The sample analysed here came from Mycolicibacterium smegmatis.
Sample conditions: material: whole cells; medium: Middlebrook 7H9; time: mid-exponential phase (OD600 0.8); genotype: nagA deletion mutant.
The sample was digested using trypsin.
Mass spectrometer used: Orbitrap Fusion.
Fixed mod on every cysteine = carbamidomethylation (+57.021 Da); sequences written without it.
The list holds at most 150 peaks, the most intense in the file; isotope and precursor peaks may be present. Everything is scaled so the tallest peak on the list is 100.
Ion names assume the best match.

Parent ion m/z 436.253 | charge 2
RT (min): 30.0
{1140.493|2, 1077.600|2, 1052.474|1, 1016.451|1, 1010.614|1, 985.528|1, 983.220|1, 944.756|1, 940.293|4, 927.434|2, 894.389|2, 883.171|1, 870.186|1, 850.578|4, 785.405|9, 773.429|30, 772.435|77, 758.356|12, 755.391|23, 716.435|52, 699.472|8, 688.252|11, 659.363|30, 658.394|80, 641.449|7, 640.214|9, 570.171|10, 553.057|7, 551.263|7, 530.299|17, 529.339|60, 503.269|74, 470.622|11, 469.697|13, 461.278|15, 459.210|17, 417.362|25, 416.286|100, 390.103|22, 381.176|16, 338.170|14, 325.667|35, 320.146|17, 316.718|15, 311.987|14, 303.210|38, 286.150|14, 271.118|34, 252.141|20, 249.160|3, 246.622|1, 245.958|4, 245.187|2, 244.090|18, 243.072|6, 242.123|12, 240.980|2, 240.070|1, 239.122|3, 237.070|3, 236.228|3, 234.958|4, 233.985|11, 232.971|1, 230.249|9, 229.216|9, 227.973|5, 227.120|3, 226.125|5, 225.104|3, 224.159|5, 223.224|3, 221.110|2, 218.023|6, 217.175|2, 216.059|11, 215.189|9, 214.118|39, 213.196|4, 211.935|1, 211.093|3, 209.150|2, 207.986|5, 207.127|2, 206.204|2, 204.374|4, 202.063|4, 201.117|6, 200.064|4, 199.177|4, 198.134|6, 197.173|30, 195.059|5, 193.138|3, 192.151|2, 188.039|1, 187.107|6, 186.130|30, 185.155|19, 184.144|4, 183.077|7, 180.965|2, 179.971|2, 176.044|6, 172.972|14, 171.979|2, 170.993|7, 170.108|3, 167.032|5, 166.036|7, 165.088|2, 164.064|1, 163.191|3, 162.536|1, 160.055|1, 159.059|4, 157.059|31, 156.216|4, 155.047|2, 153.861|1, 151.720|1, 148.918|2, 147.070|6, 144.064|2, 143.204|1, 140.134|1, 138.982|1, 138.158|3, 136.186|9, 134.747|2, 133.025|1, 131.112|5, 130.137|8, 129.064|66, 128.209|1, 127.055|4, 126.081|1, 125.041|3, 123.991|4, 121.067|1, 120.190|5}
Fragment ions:
ion	m/z
a2	186.13
b2	214.12
y2-NH3	286.15
y4	529.34
y5	658.39
y6-NH3	755.39
y6	772.44
y6 13C	773.43
ID: VNELLQR - firm
Modified residues: none
Molecular formula: C37H66N12O12
Share of listed intensity explained: 23%
Cleavages seen: 3 of 6
Protein's organism: Mycolicibacterium smegmatis
Neutral mass: 870.491 Da